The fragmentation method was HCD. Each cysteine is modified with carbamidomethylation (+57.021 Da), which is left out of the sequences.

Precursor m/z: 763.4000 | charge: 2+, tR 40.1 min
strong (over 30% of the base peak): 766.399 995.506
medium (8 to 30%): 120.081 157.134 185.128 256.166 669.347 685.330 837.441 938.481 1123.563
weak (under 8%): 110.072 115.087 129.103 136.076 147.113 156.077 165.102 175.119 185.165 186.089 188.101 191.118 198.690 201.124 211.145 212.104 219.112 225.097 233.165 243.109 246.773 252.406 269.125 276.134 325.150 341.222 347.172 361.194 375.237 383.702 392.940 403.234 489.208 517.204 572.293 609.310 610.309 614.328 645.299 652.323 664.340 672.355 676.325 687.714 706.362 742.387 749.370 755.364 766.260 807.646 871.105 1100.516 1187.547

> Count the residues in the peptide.
14 residues long.

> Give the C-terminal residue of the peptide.
The residue is arginine (R).

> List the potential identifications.
ALAFQGTAPPPNWR
Probability correct: 0.99
Also possible: none

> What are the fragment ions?
120.08: Imm-F; 157.13: a2+; 175.12: y1+; 185.13: b2+; 186.09: int(QG); 191.12: int(AF-CO); 212.10: int(PN); 219.11: int(AF); 256.17: b3+; 276.13: int(FQ); 347.17: int(AFQ); 361.19: y2+; 375.24: a4+; 403.23: b4+; 572.29: y4+; 652.32: y5-NH3+; 669.35: y5+; 742.39: b8-H2O+; 749.37: y6-NH3+; 766.40: y6+; 837.44: y7+; 938.48: y8+; 995.51: y9+; 1123.56: y10+

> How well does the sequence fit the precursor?
Calculation gives m/z 763.3991, hence an error of +1.1 ppm.

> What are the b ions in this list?
b2, b3 and b4.

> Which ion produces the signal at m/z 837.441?
Ion y7+ is the peak at m/z 837.441: the last 7 residues (APPPNWR), charge 1+.

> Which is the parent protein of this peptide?
Cell cycle control protein 50B (TMEM30B, Q3MIR4), residues 217 to 230.